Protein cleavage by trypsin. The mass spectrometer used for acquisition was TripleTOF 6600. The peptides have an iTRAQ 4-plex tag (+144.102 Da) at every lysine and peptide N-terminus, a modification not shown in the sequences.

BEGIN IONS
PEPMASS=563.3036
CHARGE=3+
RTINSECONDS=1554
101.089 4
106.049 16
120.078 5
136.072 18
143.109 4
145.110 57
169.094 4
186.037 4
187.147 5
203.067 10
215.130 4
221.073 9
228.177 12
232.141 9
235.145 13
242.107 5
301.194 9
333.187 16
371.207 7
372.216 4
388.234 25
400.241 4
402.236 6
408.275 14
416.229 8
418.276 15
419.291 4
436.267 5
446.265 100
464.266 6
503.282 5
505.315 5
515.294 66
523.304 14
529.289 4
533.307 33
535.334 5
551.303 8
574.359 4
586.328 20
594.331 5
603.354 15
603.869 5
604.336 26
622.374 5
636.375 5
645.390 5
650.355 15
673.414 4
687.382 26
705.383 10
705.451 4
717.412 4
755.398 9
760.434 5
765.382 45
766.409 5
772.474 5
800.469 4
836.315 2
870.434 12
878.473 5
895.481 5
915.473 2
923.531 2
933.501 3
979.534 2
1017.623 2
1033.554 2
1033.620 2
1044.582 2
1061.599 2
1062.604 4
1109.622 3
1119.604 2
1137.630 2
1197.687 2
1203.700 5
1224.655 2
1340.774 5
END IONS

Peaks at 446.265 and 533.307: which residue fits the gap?
Gap: 87.042 | Match: serine (S) | Residue mass: 87.032

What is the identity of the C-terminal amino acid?
Serine (S)

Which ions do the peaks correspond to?
106.05 [y1 +S], 221.07 [y2 +D], 755.40 [y5 +KYV], 870.43 [y6 +D], 232.14 [b1 +S], 333.19 [b2 +T], 446.27 [b3 +L], 533.31 [b4 +S], 604.34 [b5 +A], 705.38 [b6 +T], 933.50 [b8 +ID], 603.35 [b9²⁺ +K], 203.07 [y2-H2O], 1137.63 [y9-H2O], 1224.66 [y10-H2O], 515.29 [b4-H2O], 586.33 [b5-H2O], 687.38 [b6-H2O], 800.47 [b7-H2O], 915.47 [b8-H2O], 594.33 [b9-H2O²⁺], 418.28 [a3], 505.32 [a4], 388.23 [int(DK)], 408.28 [int(KY-CO)], 436.27 [int(KY)], 535.33 [int(KYV)], 650.36 [int(DKYV)], 136.07 [Imm-Y], 145.11 [whole tag]

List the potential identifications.
1. STLSATIDKYVDS - 0.99

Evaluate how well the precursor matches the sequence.
The calculated m/z is 563.3046, so the error is -1.8 ppm.

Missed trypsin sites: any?
The sequence shows 1: after K9.

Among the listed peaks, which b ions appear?
b1, b2, b3, b4, b5, b6, b8 and b9.